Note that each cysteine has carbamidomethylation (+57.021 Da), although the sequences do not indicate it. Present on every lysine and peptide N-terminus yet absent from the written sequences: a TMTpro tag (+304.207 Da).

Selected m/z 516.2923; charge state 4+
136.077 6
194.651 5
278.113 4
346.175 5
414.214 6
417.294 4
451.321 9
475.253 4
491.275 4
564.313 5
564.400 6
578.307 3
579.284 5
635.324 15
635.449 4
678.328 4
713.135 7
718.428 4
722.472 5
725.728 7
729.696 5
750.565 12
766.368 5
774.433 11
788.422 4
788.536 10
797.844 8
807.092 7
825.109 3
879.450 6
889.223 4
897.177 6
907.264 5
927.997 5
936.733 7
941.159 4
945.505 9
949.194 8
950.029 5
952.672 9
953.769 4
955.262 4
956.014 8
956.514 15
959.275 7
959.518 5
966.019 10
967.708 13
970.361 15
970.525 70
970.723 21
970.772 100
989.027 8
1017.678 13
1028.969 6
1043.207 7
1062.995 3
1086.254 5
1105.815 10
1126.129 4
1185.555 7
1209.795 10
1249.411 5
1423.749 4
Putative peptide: DASGMLYNLASAIK
Estimated probability: 0.90
Elemental formula: C79[13C]14H154N18[15N]4O27S | Mass error: -1.2 ppm | Explained intensity: 10% | Species: Homo sapiens | Observed mass: 2061.140 Da
What each peak is:
ion	m/z
imm Y	136.077
y(1)	451.321
b(2)	491.275
y(2)	564.400
b(3)	578.307
b(4)	635.324
y(4)	722.472
b(5)	766.368
b(6)	879.450

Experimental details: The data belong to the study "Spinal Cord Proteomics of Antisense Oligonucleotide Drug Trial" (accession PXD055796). Sample organism: Homo sapiens. Recorded for this sample: run type: fraction series; material: spinal cord tissue; extract: high-pH reversed-phase peptide fraction; fraction: 25. Proteins were cut into peptides with trypsin. Tandem mass spectra were obtained on Orbitrap Astral by means of HCD fragmentation.